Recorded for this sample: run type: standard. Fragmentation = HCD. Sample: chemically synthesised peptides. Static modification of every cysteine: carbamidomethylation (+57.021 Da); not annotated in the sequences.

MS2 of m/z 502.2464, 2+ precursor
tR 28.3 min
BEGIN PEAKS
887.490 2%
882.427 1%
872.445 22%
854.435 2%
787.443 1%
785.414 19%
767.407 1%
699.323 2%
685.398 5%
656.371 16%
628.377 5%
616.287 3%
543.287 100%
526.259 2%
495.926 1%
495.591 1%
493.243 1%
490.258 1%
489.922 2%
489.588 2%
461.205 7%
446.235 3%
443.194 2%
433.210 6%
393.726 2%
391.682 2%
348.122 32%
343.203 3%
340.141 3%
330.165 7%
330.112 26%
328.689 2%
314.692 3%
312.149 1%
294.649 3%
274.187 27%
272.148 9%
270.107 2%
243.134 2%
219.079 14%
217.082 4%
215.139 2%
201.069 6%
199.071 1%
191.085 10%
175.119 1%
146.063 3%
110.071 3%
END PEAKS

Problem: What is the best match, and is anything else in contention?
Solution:
* MSELPGDVR 99%

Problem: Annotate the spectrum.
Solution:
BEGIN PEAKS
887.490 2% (unassigned)
882.427 1% (unassigned)
872.445 22% (y8)
854.435 2% (y8-18)
787.443 1% (unassigned)
785.414 19% (y7)
767.407 1% (y7-18)
699.323 2% (unassigned)
685.398 5% (unassigned)
656.371 16% (y6)
628.377 5% (unassigned)
616.287 3% (unassigned)
543.287 100% (y5)
526.259 2% (y5-17)
495.926 1% (unassigned)
495.591 1% (unassigned)
493.243 1% (p-18^2)
490.258 1% (unassigned)
489.922 2% (unassigned)
489.588 2% (unassigned)
461.205 7% (b4)
446.235 3% (y4)
443.194 2% (b4-18)
433.210 6% (a4)
393.726 2% (unassigned)
391.682 2% (unassigned)
348.122 32% (b3)
343.203 3% (unassigned)
340.141 3% (unassigned)
330.165 7% (int. SEL)
330.112 26% (b3-18)
328.689 2% (y6^2)
314.692 3% (unassigned)
312.149 1% (unassigned)
294.649 3% (unassigned)
274.187 27% (y2)
272.148 9% (y5^2)
270.107 2% (int. PGD)
243.134 2% (int. EL)
219.079 14% (b2)
217.082 4% (int. SE)
215.139 2% (int. EL-28)
201.069 6% (b2-18)
199.071 1% (int. SE-18)
191.085 10% (a2)
175.119 1% (y1)
146.063 3% (unassigned)
110.071 3% (unassigned)
END PEAKS

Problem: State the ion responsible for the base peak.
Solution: What appears at m/z 543.287 is y5, namely the last 5 residues (PGDVR), charge 1+.

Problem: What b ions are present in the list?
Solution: b2, b3 and b4.